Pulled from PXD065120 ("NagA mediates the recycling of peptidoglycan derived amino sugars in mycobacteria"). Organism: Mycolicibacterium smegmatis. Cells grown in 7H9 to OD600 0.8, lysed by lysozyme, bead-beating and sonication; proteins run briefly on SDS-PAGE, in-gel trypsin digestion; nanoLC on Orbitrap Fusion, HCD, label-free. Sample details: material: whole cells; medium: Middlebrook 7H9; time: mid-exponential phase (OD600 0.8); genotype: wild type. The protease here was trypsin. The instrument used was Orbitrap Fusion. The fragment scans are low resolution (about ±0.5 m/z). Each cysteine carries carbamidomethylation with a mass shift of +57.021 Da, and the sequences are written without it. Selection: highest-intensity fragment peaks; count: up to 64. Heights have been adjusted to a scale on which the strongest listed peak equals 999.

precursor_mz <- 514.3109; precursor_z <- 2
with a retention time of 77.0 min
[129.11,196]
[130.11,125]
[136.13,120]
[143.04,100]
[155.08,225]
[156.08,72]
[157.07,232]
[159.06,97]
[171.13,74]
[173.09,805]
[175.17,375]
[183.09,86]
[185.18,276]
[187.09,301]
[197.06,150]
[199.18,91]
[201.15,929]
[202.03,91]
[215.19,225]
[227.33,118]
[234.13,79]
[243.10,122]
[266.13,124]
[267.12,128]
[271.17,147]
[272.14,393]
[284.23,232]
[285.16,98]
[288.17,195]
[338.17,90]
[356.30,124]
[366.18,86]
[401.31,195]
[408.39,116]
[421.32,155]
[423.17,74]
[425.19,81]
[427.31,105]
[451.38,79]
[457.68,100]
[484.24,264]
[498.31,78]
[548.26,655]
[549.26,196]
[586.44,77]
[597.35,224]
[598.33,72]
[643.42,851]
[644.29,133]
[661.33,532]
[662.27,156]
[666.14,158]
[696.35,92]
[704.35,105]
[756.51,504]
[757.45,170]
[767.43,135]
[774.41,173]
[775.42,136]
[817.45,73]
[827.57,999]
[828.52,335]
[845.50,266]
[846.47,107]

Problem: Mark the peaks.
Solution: 175.17 (y1), 288.17 (y2), 401.31 (y3), 643.42 (y5), 756.51 (y6), 827.57 (y7), 201.15 (b2), 272.14 (b3), 271.17 (y2-NH3), 183.09 (b2-H2O), 173.09 (a2), 644.29 (y5 13C), 757.45 (y6 13C), 828.52 (y7 13C)

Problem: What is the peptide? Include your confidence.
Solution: AEALELILR, probability 0.99

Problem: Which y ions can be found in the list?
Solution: y1, y2, y3, y5, y6 and y7.

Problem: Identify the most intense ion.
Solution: At m/z 827.57: y7, corresponding to the last 7 residues (ALELILR), charge 1+.

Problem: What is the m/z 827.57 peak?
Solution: What appears at m/z 827.57 is y7, namely the last 7 residues (ALELILR), charge 1+.

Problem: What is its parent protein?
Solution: GTP cyclohydrolase 1 (folE, I7FU46), residues 194 to 202.